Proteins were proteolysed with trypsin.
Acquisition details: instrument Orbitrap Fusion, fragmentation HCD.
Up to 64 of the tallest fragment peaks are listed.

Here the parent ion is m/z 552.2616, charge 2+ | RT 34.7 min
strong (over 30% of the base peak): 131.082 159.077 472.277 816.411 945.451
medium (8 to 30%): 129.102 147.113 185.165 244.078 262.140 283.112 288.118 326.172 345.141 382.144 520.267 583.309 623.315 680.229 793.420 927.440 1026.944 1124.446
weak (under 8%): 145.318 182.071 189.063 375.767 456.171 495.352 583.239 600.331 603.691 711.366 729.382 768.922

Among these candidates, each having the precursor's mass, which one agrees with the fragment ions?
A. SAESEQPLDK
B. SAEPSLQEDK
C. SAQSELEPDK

Select A (SAESEQPLDK).

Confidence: near certain, 99%
Peak identities: y1-H2O (129.10); a2 (131.08); y1 (147.11); b2 (159.08); y2 (262.14); b3 (288.12); int(PLD) (326.17); int(SEQ) (345.14); y4 (472.28); y5-NH3 (583.31); y5 (600.33); y6-H2O (711.37); y6 (729.38); y7 (816.41); y8-H2O (927.44); y8 (945.45)